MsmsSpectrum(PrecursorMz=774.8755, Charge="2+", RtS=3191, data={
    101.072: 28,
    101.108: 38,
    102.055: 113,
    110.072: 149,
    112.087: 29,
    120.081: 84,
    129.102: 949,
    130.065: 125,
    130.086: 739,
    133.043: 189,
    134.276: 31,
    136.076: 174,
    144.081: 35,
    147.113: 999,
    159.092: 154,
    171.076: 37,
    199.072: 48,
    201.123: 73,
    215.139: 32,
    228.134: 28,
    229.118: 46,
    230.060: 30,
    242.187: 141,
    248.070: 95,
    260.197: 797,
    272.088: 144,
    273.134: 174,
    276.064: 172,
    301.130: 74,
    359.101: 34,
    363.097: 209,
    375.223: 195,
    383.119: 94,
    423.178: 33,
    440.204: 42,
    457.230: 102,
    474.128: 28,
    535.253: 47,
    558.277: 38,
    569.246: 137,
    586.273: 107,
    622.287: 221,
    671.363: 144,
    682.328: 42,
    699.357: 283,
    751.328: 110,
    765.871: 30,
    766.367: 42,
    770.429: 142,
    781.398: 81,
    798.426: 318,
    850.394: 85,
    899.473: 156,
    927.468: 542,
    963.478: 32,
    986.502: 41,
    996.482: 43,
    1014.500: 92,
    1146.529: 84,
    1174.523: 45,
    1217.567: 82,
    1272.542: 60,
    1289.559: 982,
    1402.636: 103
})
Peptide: NWREIVESC[+57.0215]DLK (prob. 0.99)
Modifications: carbamidomethylation on C9
Chemical formula: C66H105N19O22S
Precursor error: -2.4 ppm
Explained intensity: 89%
Precursor neutral mass: 1547.736 Da
Peak labels:
mz,ion
147.113,y1
260.197,y2
375.223,y3
535.253,y4
622.287,y5
751.328,y6
850.394,y7
963.478,y8
301.130,b2
457.230,b3
586.273,b4
699.357,b5
798.426,b6
927.468,b7
1014.500,b8
1174.523,b9
1289.559,b10
1402.636,b11
129.102,y1-H2O
130.086,y1-NH3
242.187,y2-H2O
440.204,b3-NH3
569.246,b4-NH3
682.328,b5-NH3
781.398,b6-NH3
996.482,b8-H2O
1272.542,b10-NH3
273.134,a2
558.277,a4
671.363,a5
770.429,a6
899.473,a7
986.502,a8
1146.529,a9
765.871,p-H2O++
766.367,p-NH3++
201.123,int(VE-CO)
229.118,int(VE)
230.060,int(SC[+57.0215]-H2O)
248.070,int(SC[+57.0215])
276.064,int(C[+57.0215]D)
363.097,int(SC[+57.0215]D)
101.108,imm K
102.055,imm E
112.087,imm R-NH3
133.043,imm C(cam)
159.092,imm W

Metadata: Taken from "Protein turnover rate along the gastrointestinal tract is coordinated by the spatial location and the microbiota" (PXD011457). Sample source (organism): Mus musculus. Digestion protease: trypsin. Fragmented using HCD.